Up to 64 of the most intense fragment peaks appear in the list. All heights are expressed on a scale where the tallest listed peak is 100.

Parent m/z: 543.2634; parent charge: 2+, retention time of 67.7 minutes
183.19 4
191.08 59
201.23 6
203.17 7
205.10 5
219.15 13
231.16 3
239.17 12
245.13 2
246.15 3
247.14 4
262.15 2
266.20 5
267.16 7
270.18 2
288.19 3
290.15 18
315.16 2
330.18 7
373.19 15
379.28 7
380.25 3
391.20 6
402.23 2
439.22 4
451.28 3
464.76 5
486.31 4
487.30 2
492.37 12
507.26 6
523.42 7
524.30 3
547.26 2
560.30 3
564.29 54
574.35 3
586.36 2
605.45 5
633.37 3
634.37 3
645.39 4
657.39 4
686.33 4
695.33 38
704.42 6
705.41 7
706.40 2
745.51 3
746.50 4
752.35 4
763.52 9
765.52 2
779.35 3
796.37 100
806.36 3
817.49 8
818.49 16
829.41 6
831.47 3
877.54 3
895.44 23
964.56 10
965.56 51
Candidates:
1) [Carbamyl]-FVTMGNFAR - 99%
Mods: carbamylation on the N-terminus; Formula: C48H72N14O13S; Calculated monoisotopic mass: 1084.5124 Da; Error: -0.1 ppm; Share of listed intensity explained: 53%; Bonds covered: 6 of 8; Organism: Homo sapiens; Observed mass: 1084.512 Da
Interpreted peaks: 796.37: y7, 191.08: b1, 564.29: y5, 695.33: y6, 895.44: y8, 290.15: b2, 373.19: b3-H2O, 391.20: b3, 507.26: y4, 439.22: y8-H2O^2+, 246.15: y2, 779.35: y7-NH3, 262.15: a2, 547.26: y5-NH3

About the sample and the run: Sample from Homo sapiens. Conditions of this sample: strain: BT-474; material: cultured breast cancer cells; extract: full proteome, hydrophilic strong anion exchange fractionation; fraction: 2. The digestion used trypsin. The method of fragmentation was HCD.